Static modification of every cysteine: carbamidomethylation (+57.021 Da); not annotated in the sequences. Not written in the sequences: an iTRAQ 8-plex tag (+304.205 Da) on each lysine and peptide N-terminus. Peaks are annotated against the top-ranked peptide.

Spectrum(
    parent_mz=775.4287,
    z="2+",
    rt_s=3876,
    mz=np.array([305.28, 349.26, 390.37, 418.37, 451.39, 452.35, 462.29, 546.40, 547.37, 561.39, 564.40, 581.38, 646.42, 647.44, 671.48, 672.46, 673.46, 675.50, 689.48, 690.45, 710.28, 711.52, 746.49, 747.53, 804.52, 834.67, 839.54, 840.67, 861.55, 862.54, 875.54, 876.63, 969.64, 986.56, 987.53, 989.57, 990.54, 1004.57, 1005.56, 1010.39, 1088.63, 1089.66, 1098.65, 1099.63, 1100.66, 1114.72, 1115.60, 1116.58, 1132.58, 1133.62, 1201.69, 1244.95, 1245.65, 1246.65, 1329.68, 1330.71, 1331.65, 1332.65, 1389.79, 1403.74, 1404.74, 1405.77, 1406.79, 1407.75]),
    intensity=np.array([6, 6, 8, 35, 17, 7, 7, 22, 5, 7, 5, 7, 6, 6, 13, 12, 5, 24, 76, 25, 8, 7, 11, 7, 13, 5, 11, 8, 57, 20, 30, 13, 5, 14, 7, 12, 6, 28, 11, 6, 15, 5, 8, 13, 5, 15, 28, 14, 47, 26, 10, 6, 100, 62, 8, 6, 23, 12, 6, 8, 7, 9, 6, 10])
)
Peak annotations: 349.26: y3 +SSR; 462.29: y4 +L; 561.39: y5 +V; 689.48: y6 +Q; 804.52: y7 +D; 875.54: y8 +A; 1004.57: y9 +E; 1132.58: y10 +Q; 418.37: b1 +L; 546.40: b2 +Q; 675.50: b3 +E; 746.49: b4 +A; 861.55: b5 +D; 989.57: b6 +Q; 1088.63: b7 +V; 1201.69: b8 +L; 671.48: y6-H2O; 986.56: y9-H2O; 1115.60: y10-NH3; 390.37: a1; 547.37: b2 isotope; 690.45: y6 isotope; 862.54: b5 isotope; 876.63: y8 isotope; 990.54: b6 isotope; 1005.56: y9 isotope; 1089.66: b7 isotope; 1116.58: y10-NH3 isotope; 1133.62: y10 isotope
Top candidate: LQEADQVLSSR
ID confidence: firm
Mods: only the fixed ones; Precursor mass error: +0.9 ppm; Cleavages seen: 8 of 10; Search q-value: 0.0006; Protein: Golgin subfamily A member 5 (Golga5, Q3ZU82); Protein positions: 306-316; Stretches of unproven order: S9-R11

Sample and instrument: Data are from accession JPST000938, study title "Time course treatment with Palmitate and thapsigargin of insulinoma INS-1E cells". Sample from Rattus rattus. Experimental condition: material: INS-1E insulinoma cells; strain: INS-1E. Peptides were generated by digestion with trypsin. These are CID spectra acquired on LTQ Orbitrap Velos. Fragments were measured at unit resolution, so match them within 0.5 m/z.